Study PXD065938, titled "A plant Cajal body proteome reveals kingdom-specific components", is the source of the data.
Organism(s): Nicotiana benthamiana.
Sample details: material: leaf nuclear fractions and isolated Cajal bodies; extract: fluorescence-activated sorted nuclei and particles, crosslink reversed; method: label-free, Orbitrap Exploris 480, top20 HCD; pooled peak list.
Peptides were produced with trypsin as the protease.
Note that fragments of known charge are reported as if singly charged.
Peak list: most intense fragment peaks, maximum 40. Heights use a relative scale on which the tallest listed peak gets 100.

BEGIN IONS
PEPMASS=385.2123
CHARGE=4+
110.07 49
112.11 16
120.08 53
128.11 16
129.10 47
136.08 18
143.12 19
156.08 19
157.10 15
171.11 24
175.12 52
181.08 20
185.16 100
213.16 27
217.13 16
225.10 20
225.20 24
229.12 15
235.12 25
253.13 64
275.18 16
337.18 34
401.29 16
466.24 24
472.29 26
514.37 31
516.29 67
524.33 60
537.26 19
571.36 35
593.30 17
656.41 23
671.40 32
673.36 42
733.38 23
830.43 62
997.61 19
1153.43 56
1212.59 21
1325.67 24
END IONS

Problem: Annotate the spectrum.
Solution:
110.07: imm(H)
120.08: imm(F)
156.08: y1
185.16: a2
213.16: b2
235.12: y2-H2O
253.13: y2
537.26: y4
733.38: y6
830.43: y7
1212.59: y11
1325.67: y12

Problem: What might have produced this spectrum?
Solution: LVLASHSPPVFHPH
Est. probability: 0.99

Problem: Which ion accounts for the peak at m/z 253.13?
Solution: m/z 253.13 is y2: the last 2 residues (PH), charge 1+.

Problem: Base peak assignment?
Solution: m/z 185.16 corresponds to a2, i.e. the first 2 residues (LV), charge 1+, minus CO.

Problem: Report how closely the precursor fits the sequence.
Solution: Calc. m/z 385.2123, error 0.0 ppm.

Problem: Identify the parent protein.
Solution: Cullin-associated NEDD8-dissociated protein 1 (LOC104214531, A0A1U7VL03, Nicotiana sylvestris), residues 495 to 508; number of other genes with the same peptide: 1.